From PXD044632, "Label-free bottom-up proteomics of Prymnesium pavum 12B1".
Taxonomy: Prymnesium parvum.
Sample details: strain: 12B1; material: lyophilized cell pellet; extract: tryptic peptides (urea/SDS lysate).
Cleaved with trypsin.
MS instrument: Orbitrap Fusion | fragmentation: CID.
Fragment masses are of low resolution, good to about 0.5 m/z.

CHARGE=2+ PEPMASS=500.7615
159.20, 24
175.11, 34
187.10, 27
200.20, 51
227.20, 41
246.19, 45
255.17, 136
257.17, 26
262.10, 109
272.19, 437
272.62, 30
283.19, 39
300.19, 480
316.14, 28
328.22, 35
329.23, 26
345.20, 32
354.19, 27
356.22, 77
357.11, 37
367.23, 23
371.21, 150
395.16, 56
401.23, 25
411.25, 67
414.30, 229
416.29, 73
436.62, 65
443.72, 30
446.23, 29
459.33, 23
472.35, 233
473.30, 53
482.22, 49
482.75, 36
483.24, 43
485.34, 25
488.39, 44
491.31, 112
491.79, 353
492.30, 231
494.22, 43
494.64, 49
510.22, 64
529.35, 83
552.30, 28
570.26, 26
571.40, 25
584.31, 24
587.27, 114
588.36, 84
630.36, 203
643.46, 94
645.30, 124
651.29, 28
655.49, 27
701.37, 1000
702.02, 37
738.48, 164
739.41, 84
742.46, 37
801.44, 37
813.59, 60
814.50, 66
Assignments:
175.11 → y1 +R
246.19 → y2 +A
414.30 → y4 +PA
529.35 → y5 +D
630.36 → y6 +T
701.37 → y7 +A
814.50 → y8 +L
300.19 → b2 +WL
371.21 → b3 +A
472.35 → b4 +T
587.27 → b5 +D
272.19 → a2
491.79 → prec-H2O 2+
473.30 → b4 M+1
Sequence: WLATDPAAR
Confidence: almost certain, 99%
Chemical formula: C45H69N13O13; Monoisotopic mass: 999.5138 Da; Precursor mass error: -5.3 ppm; Intensity explained: 56%; Stretches of unproven order: P6-A7